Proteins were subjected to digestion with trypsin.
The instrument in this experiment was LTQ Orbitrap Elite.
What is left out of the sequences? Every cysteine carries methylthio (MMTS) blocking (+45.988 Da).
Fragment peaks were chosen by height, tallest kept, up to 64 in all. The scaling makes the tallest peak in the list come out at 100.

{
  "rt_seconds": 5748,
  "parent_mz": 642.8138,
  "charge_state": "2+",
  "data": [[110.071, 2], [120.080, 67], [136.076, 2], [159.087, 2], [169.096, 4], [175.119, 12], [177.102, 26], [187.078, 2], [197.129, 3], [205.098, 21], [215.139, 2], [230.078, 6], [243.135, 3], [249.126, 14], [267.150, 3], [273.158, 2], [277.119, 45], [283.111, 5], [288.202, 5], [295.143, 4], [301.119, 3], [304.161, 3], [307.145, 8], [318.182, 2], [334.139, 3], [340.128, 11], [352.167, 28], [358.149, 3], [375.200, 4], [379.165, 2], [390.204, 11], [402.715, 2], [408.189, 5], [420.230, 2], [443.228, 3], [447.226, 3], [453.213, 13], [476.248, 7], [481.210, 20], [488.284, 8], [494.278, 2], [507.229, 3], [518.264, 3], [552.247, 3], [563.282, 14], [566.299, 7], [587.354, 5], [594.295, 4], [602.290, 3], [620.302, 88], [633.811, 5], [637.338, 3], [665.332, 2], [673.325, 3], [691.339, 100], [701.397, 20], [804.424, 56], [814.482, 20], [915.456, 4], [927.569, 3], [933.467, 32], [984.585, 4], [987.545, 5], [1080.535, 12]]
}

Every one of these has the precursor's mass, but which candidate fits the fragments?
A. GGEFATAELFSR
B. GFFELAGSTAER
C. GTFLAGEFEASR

Answer: B
b and y ions matched in the spectrum: 1 for A, 16 for B and 1 for C.

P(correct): 99%
Fragment annotation:
120.080: immonium F
175.119: y1
177.102: a2
205.098: b2
215.139: int. EL-CO
243.135: int. EL
249.126: int. FE-CO
267.150: int. FF-CO
277.119: int. FE
295.143: int. FF
304.161: y2
352.167: b3
375.200: y3
390.204: int. FEL
402.715: y8(2+)
453.213: a4
476.248: y4
481.210: b4
563.282: y5
566.299: a5
594.295: b5
602.290: y6-H2O
620.302: y6
633.811: precursor-H2O(2+)
637.338: a6
665.332: b6
673.325: y7-H2O
691.339: y7
804.424: y8
915.456: y9-H2O
933.467: y9
1080.535: y10